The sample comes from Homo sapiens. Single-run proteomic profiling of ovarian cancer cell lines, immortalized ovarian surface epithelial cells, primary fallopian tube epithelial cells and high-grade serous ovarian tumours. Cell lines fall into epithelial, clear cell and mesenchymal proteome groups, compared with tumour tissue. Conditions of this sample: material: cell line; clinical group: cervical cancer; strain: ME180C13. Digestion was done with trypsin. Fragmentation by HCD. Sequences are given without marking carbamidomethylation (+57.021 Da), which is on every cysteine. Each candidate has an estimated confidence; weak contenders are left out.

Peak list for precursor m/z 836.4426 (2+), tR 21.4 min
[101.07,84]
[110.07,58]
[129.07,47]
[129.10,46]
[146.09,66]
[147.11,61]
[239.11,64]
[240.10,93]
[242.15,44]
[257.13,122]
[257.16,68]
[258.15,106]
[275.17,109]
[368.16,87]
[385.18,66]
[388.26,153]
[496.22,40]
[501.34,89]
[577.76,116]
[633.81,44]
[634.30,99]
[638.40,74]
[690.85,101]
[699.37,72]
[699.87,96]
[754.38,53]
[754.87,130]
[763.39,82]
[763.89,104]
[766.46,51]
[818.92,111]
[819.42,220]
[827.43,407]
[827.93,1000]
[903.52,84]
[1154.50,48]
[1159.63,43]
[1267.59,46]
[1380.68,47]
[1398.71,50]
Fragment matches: 147.11 is y(1) +K | 275.17 is y(2) +Q | 388.26 is y(3) +L | 501.34 is y(4) +L | 638.40 is y(5) +H | 766.46 is y(6) +Q | 903.52 is y(7) +H | 1159.63 is y(9) +QQ | 257.13 is b(2) +QQ | 385.18 is b(3) +Q | 763.39 is b(12)^2+ | 129.10 is y(1)-H2O | 257.16 is y(2)-H2O | 258.15 is y(2)-NH3 | 699.87 is y(11)-NH3^2+ | 763.89 is y(12)-NH3^2+ | 239.11 is b(2)-H2O | 240.10 is b(2)-NH3 | 368.16 is b(3)-NH3 | 496.22 is b(4)-NH3 | 1154.50 is b(9)-NH3 | 577.76 is b(9)-NH3^2+ | 1267.59 is b(10)-NH3 | 633.81 is b(10)-H2O^2+ | 634.30 is b(10)-NH3^2+ | 1380.68 is b(11)-NH3 | 690.85 is b(11)-NH3^2+ | 754.38 is b(12)-H2O^2+ | 754.87 is b(12)-NH3^2+ | 101.07 is a(1) | 827.43 is precursor-H2O^2+ | 827.93 is precursor-NH3^2+ | 242.15 is internal LQ | 110.07 is H immonium
Call: QQQQQQHQHLLQK (confidence 0.99)
Modifications: none | Formula: C70H114N26O22 | Mass error: +6.3 ppm | Share of listed intensity explained: 87% | Cleavages seen: 10 of 12 | Source protein: Tumor protein 63 (TP63, Q9H3D4) | Protein's organism: Homo sapiens | Observed mass: 1670.871 Da